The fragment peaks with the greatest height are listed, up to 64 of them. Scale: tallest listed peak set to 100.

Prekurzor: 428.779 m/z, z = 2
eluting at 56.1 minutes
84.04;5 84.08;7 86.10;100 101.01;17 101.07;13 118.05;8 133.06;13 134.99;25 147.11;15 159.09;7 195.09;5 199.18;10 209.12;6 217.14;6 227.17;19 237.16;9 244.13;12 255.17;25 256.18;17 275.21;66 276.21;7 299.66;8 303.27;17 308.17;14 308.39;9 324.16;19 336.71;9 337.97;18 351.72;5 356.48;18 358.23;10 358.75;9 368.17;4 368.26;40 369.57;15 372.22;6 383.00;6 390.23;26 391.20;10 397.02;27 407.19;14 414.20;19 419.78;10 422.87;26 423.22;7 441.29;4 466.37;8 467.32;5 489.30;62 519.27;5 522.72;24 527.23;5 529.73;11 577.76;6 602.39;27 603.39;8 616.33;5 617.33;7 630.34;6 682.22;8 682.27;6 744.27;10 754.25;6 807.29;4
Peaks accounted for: {"84.08": "immonium K-NH3", "86.10": "immonium L/I", "147.11": "y1", "227.17": "a2", "237.16": "b2-H2O", "244.13": "int DK", "255.17": "b2", "275.21": "y2", "358.23": "y6^2", "368.26": "b3", "372.22": "y3-H2O", "390.23": "y3", "419.78": "prec-H2O^2", "467.32": "b4", "489.30": "y4", "602.39": "y5"}
Candidate peptides:
1) (+27.99)-LLLVDKK (0.90)
PTMs: formylation on the N-terminus
Formula: C40H73N9O11
Calculated mass: 855.5430 Da
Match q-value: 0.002
Observed mass: 855.543 Da

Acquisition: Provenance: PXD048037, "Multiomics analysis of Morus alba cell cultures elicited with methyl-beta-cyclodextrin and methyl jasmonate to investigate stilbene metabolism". Sample source (organism): Morus alba. The proteins underwent trypsin digestion. Instrument used: 6550 iFunnel Q-TOF LC/MS. Fragmentation used: CID.